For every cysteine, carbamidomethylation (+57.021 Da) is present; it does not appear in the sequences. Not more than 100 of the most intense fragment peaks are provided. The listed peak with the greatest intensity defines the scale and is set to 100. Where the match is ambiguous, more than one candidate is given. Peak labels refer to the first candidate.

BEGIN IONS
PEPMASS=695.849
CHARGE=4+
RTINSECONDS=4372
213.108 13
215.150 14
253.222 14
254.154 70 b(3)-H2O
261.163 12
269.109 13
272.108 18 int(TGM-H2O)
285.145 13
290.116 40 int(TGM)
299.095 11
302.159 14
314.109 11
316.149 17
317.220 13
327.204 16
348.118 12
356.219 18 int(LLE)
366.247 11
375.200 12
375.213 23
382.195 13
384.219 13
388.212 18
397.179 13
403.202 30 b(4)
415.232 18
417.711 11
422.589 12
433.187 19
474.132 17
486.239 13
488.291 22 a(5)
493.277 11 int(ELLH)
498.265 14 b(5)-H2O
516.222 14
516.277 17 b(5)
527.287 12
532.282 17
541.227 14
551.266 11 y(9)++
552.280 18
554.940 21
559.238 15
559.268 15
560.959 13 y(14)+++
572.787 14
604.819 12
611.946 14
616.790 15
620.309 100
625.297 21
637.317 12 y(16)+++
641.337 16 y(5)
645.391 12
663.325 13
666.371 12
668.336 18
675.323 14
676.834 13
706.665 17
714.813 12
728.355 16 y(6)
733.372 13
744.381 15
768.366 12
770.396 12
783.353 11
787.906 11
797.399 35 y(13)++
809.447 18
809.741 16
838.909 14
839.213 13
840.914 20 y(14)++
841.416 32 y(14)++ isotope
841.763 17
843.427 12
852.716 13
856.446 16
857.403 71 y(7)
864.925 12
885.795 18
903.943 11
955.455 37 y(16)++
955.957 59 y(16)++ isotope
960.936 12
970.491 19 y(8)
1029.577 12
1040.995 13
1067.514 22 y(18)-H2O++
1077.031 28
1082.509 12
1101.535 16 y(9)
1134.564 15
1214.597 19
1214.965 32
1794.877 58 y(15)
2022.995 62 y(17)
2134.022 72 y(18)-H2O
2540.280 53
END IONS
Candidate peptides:
* ITGMLLEIDNSELLHMLESHESLR [99%]
PTMs: none
Elemental formula: C119H198N32O40S2
Calculated monoisotopic mass: 2779.3885 Da
Explained intensity: 40%
Bond coverage: 12 of 23
Neutral mass: 2779.367 Da
Residues whose order the peaks leave open: I1-M4, L6-E7, E12-H15, H20-R24

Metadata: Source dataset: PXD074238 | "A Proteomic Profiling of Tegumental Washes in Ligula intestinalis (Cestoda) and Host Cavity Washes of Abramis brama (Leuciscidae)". Sample details: extract: PBS wash with protease inhibitors. Digestion enzyme: trypsin. Data acquired on timsTOF Pro.